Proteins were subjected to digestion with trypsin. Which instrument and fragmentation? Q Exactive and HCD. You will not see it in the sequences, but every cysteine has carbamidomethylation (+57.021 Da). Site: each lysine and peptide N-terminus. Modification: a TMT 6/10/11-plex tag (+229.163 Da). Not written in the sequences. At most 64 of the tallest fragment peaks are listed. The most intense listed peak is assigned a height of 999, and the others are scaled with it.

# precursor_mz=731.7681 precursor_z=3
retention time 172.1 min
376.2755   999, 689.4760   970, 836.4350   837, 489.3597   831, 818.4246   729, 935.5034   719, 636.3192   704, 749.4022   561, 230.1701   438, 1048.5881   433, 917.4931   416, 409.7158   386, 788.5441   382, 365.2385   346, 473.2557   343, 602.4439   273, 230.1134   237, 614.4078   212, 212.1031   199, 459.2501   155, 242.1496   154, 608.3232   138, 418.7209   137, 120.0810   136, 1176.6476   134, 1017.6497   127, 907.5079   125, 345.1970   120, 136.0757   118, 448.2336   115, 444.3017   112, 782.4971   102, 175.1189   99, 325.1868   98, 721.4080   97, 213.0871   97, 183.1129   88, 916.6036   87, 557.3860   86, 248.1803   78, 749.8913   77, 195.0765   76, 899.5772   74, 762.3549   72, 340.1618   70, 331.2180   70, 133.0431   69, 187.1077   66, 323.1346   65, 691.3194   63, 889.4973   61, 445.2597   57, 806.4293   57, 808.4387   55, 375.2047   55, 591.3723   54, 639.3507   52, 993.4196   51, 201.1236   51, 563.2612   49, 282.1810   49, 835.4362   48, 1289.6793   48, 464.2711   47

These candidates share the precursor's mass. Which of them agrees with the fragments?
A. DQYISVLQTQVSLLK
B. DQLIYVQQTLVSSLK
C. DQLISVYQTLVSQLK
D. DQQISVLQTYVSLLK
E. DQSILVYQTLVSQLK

A

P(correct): 99%
Ion assignments: immonium Y 136.0757; internal IS-H2O 183.1129; internal SV 187.1077; internal IS 201.1236; internal QT-H2O 212.1031; internal QT 230.1134; whole tag 230.1701; internal LQ 242.1496; b1 345.1970; y1 376.2755; a2 445.2597; b2 473.2557; y2 489.3597; y3 602.4439; a3 608.3232; b3 636.3192; y4 689.4760; a4 721.4080; b4 749.4022; y5 788.5441; a5 808.4387; b5-H2O 818.4246; b5 836.4350; y6-NH3 899.5772; a6 907.5079; y6 916.6036; b6-H2O 917.4931; b6 935.5034; y7 1017.6497; b7 1048.5881; b8 1176.6476